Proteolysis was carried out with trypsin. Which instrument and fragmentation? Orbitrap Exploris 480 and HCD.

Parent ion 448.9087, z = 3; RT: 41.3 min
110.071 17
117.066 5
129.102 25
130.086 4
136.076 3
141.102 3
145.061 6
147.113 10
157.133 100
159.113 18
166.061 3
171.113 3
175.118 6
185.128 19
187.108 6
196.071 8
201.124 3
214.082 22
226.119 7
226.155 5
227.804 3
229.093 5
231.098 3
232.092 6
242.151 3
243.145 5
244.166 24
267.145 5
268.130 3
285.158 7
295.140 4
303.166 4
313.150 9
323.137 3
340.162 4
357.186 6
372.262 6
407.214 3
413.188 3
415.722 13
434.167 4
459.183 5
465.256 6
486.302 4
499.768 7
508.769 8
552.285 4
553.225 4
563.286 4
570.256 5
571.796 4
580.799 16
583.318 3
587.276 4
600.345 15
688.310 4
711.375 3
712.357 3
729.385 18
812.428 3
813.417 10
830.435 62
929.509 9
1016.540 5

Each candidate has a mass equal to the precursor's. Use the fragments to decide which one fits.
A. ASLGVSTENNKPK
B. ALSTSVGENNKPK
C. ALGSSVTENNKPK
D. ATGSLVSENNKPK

Chosen: C (ALGSSVTENNKPK).

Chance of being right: 99%
Labelled peaks: 117.066 = internal-GS-CO, 129.102 = y1-H2O, 130.086 = y1-NH3, 145.061 = internal-GS, 147.113 = y1, 157.133 = a2, 159.113 = internal-SV-CO, 171.113 = internal-LG, 185.128 = b2, 187.108 = internal-SV, 201.124 = internal-VT, 214.082 = internal-GSS-H2O, 226.155 = y2-H2O, 229.093 = internal-NN, 231.098 = internal-TE, 232.092 = internal-GSS, 242.151 = b3, 243.145 = internal-NK, 244.166 = y2, 357.186 = internal-NNK, 372.262 = y3, 407.214 = y7-NH3++, 415.722 = y7++, 459.183 = internal-TENN, 465.256 = y8++, 486.302 = y4, 499.768 = y9-H2O++, 508.769 = y9++, 552.285 = y10++, 571.796 = y11-H2O++, 580.799 = y11++, 583.318 = y5-NH3, 600.345 = y5, 711.375 = y6-H2O, 712.357 = y6-NH3, 729.385 = y6, 812.428 = y7-H2O, 813.417 = y7-NH3, 830.435 = y7, 929.509 = y8, 1016.540 = y9